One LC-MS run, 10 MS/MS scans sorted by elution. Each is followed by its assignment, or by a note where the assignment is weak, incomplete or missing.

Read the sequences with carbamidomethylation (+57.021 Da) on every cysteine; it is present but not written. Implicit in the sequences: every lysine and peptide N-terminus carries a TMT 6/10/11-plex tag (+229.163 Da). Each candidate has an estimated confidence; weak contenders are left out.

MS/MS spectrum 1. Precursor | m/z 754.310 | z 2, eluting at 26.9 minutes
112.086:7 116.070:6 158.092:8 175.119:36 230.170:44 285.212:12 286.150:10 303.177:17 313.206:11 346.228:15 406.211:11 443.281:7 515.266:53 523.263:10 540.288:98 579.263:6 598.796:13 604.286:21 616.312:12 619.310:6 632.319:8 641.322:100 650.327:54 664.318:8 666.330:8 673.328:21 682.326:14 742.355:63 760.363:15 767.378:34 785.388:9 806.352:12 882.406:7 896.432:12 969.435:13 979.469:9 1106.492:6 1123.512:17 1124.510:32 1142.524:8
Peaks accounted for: 175.119 y1 +R; 303.177 y2 +Q; 604.286 y5 +PGM(+15.99); 579.263 b3 +M(+15.99)SD; 158.092 y1-NH3; 286.150 y2-NH3; 540.288 y5-CH4SO; 515.266 b3-CH4SO; 616.312 b4-CH4SO; 806.352 b6-H3PO4; 112.086 immonium R-NH3; 230.170 intact tag
Suggested sequence: M(+15.99)SDTGS(+79.97)PGM(+15.99)QR, probability 0.60; or M(+15.99)SDT(+79.97)GSPGM(+15.99)QR, probability 0.30
Localization is not certain.
Source protein: Kinesin-like protein KIF1B (KIF1B, O60333)

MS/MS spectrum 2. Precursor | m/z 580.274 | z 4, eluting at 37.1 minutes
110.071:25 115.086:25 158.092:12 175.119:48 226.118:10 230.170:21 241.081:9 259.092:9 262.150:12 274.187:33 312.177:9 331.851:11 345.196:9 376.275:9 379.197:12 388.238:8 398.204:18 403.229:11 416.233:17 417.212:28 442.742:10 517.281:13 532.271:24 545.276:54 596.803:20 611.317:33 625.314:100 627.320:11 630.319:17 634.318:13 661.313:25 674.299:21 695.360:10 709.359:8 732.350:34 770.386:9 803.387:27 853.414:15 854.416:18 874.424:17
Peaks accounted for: 175.119 y1 +R; 274.187 y2 +V; 403.229 y3 +E; 532.271 y4 +E; 661.313 y5 +E; 732.350 y6 +A; 803.387 y7 +A; 874.424 y8 +A; 388.238 b2 +TG; 674.299 b12++; 158.092 y1-NH3; 442.742 b7-H3PO4++; 596.803 b11-H3PO4++; 625.314 b12-H3PO4++; 709.359 b14-H3PO4++; 226.118 internal-GPA; 241.081 internal-EE-H2O; 259.092 internal-EE; 110.071 immonium H; 230.170 intact tag
Suggested sequence: TGSRPSS(+79.97)HGGGGPAAAEEEVR, probability 0.35; or TGSRPS(+79.97)SHGGGGPAAAEEEVR, probability 0.25; or TGS(+79.97)RPSSHGGGGPAAAEEEVR, probability 0.25; or T(+79.97)GSRPSSHGGGGPAAAEEEVR, probability 0.10
Localization is not certain.
Source protein: Diacylglycerol O-acyltransferase 1 (DGAT1, O75907)

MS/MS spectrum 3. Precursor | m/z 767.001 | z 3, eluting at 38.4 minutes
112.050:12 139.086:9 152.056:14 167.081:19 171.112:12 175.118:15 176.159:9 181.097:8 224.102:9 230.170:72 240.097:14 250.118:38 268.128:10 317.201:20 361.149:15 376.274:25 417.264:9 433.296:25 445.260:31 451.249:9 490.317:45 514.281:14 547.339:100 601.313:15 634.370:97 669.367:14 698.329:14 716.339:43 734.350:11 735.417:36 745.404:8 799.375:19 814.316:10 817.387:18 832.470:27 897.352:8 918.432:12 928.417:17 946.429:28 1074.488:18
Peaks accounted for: 376.274 y1 +K; 433.296 y2 +G; 490.317 y3 +G; 547.339 y4 +G; 634.370 y5 +S; 735.417 y6 +T; 832.470 y7 +P; 317.201 b1 +S; 445.260 b2 +Q; 814.316 b5 +S(+79.97)SD; 451.249 y8-H3PO4++; 514.281 b3-H3PO4; 601.313 b4-H3PO4; 716.339 b5-H3PO4; 817.387 b6-H3PO4; 897.352 b6-H2O; 946.429 b7-H3PO4; 1074.488 b8-H3PO4; 417.264 a2; 230.170 intact tag
Suggested sequence: SQS(+79.97)SDTEQQS(+79.97)PTSGGGK, probability 0.70; or SQSS(+79.97)DTEQQS(+79.97)PTSGGGK, probability 0.25
Localization is not certain.
Source protein: Eukaryotic translation initiation factor 4B (EIF4B, P23588)

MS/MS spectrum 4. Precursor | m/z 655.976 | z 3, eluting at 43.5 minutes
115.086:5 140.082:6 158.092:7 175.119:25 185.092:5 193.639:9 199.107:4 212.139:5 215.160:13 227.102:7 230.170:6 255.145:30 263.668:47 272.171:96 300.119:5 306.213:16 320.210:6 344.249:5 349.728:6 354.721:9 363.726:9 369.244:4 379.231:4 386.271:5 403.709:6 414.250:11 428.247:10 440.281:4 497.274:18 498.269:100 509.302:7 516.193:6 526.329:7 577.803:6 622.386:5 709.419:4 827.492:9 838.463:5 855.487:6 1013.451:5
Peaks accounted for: 175.119 y1 +R; 272.171 y2 +P; 498.269 y4 +PE; 1013.451 y9; 386.271 b1 +R; 193.639 b1++; 158.092 y1-NH3; 255.145 y2-NH3; 440.281 b2-NH3; 526.329 b3-H3PO4; 263.668 b3-H3PO4++; 320.210 b4-H3PO4++; 363.726 b5-H3PO4++; 403.709 b5-H2O++; 855.487 b6-H3PO4; 428.247 b6-H3PO4++; 577.803 b9-H3PO4++; 185.092 internal-PS; 199.107 internal-EP-CO; 227.102 internal-EP; 300.119 internal-PSD; 516.193 internal-PSDTD; 230.170 intact tag
Suggested sequence: RAS(+79.97)ISEPSDTDPEPR, probability 0.99
PTMs: phosphorylation on S3 | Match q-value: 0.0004 | Source protein: Serine/threonine-protein kinase 11-interacting protein (STK11IP, Q8N1F8)

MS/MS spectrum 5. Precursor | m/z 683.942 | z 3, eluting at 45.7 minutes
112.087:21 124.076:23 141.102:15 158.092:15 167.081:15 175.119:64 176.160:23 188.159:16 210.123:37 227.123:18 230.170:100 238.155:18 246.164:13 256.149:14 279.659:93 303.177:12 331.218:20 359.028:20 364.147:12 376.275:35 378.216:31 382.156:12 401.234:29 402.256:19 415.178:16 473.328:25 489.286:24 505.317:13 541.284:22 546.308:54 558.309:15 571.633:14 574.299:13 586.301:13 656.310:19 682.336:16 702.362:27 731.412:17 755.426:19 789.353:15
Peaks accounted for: 175.119 y1 +R; 303.177 y2 +Q; 789.353 y6; 401.234 b2 +GN; 158.092 y1-NH3; 682.336 b5-H3PO4; 112.087 immonium R-NH3; 230.170 intact tag
Suggested sequence: GNPDS(+79.97)VSNT(+79.97)PEMEQR, probability 0.60; or GNPDSVS(+79.97)NT(+79.97)PEMEQR, probability 0.15; or GNPDS(+79.97)VS(+79.97)NTPEMEQR, probability 0.15
Localization is not certain.
Source protein: Nuclear valosin-containing protein-like (NVL, O15381)

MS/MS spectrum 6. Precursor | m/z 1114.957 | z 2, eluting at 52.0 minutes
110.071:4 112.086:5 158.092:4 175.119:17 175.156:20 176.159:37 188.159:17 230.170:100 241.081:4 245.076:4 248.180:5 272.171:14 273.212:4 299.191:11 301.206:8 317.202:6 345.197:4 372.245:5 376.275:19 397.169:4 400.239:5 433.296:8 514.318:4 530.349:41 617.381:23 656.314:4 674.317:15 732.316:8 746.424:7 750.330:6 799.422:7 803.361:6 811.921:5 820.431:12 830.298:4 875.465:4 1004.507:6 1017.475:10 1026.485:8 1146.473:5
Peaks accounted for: 376.275 y1 +K; 433.296 y2 +G; 530.349 y3 +P; 617.381 y4 +S; 746.424 y5 +E; 875.465 y6 +E; 1004.507 y7 +E; 397.169 b1 +S(+79.97); 830.298 b5; 400.239 b2-H3PO4; 732.316 b5-H3PO4; 230.170 intact tag
Suggested sequence: S(+79.97)TCGDS(+79.97)EVEEESPGK, probability 0.55; or ST(+79.97)CGDS(+79.97)EVEEESPGK, probability 0.40
Localization is not certain.
Source protein: Bromodomain-containing protein 1 (BRD1, O95696)

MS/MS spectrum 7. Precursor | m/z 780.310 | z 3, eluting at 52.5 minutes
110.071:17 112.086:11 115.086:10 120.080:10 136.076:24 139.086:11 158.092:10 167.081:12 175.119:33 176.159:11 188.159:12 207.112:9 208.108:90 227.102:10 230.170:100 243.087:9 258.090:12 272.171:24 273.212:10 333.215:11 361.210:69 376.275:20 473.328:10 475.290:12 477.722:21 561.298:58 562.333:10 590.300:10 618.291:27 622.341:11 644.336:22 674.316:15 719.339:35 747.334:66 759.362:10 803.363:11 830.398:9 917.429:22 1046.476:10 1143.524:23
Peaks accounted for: 175.119 y1 +R; 561.298 y5; 361.210 b1 +M; 618.291 b3 +PC; 747.334 b4 +E; 158.092 y1-NH3; 644.336 y6-H3PO4; 759.362 y7-H3PO4; 830.398 y8-H3PO4; 917.429 y9-H3PO4; 1046.476 y10-H3PO4; 1143.524 y11-H3PO4; 333.215 a1; 590.300 a3; 719.339 a4; 227.102 internal-PE; 258.090 internal-PC; 112.086 immonium R-NH3; 230.170 intact tag
Suggested sequence: MPCESS(+79.97)PPESADT(+79.97)PTSTR, probability 0.90; or MPCES(+79.97)SPPESADT(+79.97)PTSTR, probability 0.10
Localization is not certain.
PTMs: phosphorylation on S6 and phosphorylation on T13 | Source protein: Proliferation marker protein Ki-67 (MKI67, P46013)

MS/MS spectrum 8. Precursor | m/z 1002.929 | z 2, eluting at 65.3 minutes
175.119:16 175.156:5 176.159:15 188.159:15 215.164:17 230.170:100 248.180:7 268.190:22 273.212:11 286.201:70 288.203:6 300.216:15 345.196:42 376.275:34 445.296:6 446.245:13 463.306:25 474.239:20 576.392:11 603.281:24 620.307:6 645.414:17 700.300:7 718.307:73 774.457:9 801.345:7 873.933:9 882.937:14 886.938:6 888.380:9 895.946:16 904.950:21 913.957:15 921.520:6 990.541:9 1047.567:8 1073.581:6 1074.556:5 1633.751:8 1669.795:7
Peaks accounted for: 376.275 y1 +K; 463.306 y2 +S; 576.392 y3 +L; 345.196 b1 +D; 474.239 b2 +E; 603.281 b3 +E; 718.307 b4 +D; 445.296 y2-H2O; 645.414 y4-H3PO4; 774.457 y5-H3PO4; 921.520 y6-H3PO4; 700.300 b4-H2O; 801.345 b5-H2O; 888.380 b6-H3PO4; 446.245 a2; 230.170 intact tag
Suggested sequence: DEEDTS(+79.97)FES(+79.97)LSK, probability 0.50; or DEEDT(+79.97)SFES(+79.97)LSK, probability 0.45
Localization is not certain.
Source protein: TRAF family member-associated NF-kappa-B activator (TANK, Q92844)

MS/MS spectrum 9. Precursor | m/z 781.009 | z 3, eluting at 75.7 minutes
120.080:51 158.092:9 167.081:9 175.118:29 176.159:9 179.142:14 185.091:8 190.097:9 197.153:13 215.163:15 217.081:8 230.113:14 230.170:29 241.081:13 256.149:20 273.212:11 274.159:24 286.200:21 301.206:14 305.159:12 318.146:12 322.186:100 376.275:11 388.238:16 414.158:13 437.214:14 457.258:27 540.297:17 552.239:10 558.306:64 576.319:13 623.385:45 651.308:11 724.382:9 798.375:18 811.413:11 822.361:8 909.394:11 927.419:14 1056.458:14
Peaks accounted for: 175.118 y1 +R; 322.186 y2 +F; 437.214 y3 +D; 552.239 y4 +D; 651.308 y5 +V; 798.375 y6 +F; 301.206 b1 +A; 388.238 b2 +S; 576.319 b4 +ST; 158.092 y1-NH3; 305.159 y2-NH3; 457.258 b3-H2O; 558.306 b4-H2O; 822.361 b6-H2O; 909.394 b7-H2O; 273.212 a1; 217.081 internal-SE; 230.113 internal-TQ; 120.080 immonium F; 230.170 intact tag
Suggested sequence: ASSTPS(+79.97)SETQEEFVDDFR, probability 0.40; or ASSTPSS(+79.97)ETQEEFVDDFR, probability 0.25; or ASSTPSSET(+79.97)QEEFVDDFR, probability 0.15; or ASST(+79.97)PSSETQEEFVDDFR, probability 0.10
Localization is not certain.
Source protein: CAP-Gly domain-containing linker protein 1 (CLIP1, P30622)

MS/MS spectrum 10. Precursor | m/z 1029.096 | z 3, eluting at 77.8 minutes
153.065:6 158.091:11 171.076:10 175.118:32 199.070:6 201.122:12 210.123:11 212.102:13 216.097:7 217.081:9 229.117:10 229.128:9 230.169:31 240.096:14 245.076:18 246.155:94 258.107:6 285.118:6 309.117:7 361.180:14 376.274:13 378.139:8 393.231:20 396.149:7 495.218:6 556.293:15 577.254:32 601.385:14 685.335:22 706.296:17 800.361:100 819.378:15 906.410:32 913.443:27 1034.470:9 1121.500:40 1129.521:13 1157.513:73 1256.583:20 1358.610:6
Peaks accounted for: 175.118 y1 +R; 246.155 y2 +A; 361.180 y3 +D; 577.254 y5 +SE; 706.296 y6 +E; 819.378 y7 +L; 906.410 y8 +S; 1034.470 y9 +Q; 1121.500 y10 +S; 393.231 b1 +Y; 556.293 b2 +Y; 685.335 b3 +E; 800.361 b4 +D; 913.443 b5 +L; 1157.513 b7 +DE; 1256.583 b8 +V; 158.091 y1-NH3; 229.128 y2-NH3; 1129.521 a7; 199.070 internal-ES-H2O; 201.122 internal-SL; 216.097 internal-SQ; 217.081 internal-ES; 229.117 internal-DL; 245.076 internal-ED; 230.169 intact tag
Suggested sequence: YYEDLDEVSS(+79.97)TSS(+79.97)VSQSLESEDAR, probability 0.10; or YYEDLDEVSS(+79.97)TS(+79.97)SVSQSLESEDAR, probability 0.10; or YYEDLDEVSSTS(+79.97)S(+79.97)VSQSLESEDAR, probability 0.10; or YYEDLDEVSST(+79.97)S(+79.97)SVSQSLESEDAR, probability 0.10; or something unlisted, probability 0.60
Localization is not certain.

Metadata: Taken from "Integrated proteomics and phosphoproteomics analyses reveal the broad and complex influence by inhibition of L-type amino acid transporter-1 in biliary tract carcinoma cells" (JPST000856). The sample comes from Homo sapiens. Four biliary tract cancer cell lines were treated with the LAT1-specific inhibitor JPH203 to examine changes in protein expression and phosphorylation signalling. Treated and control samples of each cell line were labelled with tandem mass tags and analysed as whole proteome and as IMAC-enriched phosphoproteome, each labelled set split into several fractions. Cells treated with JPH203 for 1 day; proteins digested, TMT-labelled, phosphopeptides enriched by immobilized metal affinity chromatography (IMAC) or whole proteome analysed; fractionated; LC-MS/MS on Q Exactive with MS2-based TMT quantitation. The sample: strain: KKU-100; material: biliary tract cancer cells; extract: IMAC phosphopeptide enrichment. The peptides come from proteins digested with trypsin. Instrument: Q Exactive.